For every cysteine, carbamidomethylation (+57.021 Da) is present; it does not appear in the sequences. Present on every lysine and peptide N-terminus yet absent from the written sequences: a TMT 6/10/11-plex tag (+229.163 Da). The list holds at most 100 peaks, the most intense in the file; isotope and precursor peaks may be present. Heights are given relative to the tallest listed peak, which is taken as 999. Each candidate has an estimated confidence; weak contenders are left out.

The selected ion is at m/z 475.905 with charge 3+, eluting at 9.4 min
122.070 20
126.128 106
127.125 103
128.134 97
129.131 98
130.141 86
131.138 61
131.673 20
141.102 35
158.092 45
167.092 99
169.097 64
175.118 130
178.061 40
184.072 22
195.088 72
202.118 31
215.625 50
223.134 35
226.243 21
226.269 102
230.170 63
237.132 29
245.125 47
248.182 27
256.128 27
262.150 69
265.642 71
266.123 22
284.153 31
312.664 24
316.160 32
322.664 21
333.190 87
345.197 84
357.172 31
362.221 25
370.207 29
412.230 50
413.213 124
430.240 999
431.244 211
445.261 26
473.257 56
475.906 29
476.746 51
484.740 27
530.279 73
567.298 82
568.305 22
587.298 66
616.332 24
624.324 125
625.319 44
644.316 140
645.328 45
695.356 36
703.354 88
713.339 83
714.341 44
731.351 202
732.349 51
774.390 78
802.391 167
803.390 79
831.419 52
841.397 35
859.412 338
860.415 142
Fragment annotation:
175.118	y1
262.150	y2
333.190	y3
430.240	y4
215.625	y4²⁺
567.298	y5
284.153	y5²⁺
624.324	y6
312.664	y6²⁺
695.356	y7
345.197	b1
473.257	b2
530.279	b3
587.298	b4
644.316	b5
731.351	b6
802.391	b7
859.412	b8
158.092	y1-NH3
245.125	y2-NH3
316.160	y3-NH3
412.230	y4-H2O
413.213	y4-NH3
713.339	b6-H2O
841.397	b8-H2O
445.261	a2
703.354	a6
774.390	a7
831.419	a8
475.906	precursor³⁺
141.102	internal-PA-CO
167.092	internal-GH-CO
169.097	internal-PA
195.088	internal-GH
256.128	internal-PAS
266.123	internal-AGH
230.170	cleaved tag
126.128	tag reporter
127.125	tag reporter
128.134	tag reporter
129.131	tag reporter
130.141	tag reporter
131.138	tag reporter
431.244	y4 M+1
568.305	y5 M+1
714.341	b6-H2O M+1
732.349	b6 M+1
803.390	b7 M+1
860.415	b8 M+1
Likeliest peptide: DQGGGSAGHPASR
Est. probability: 0.99
Could also be: none in contention
Calculated monoisotopic mass: 1424.6959 Da | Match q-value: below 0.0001 | Protein match: E3 ubiquitin-protein ligase MYCBP2 (MYCBP2, O75592) | Position in protein: 89-101 | Species: Homo sapiens | Precursor neutral mass: 1424.693 Da | Stretches of unproven order: none

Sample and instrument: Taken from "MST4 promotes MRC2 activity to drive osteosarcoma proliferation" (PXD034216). Sample source (organism): Homo sapiens. Sample details: strain: SaOS-2; material: osteosarcoma cells; tmt mix: MST4 overexpression and empty vector control, three replicates each. Proteins were subjected to digestion with trypsin. The spectra come from Orbitrap Fusion, and fragmentation was by HCD.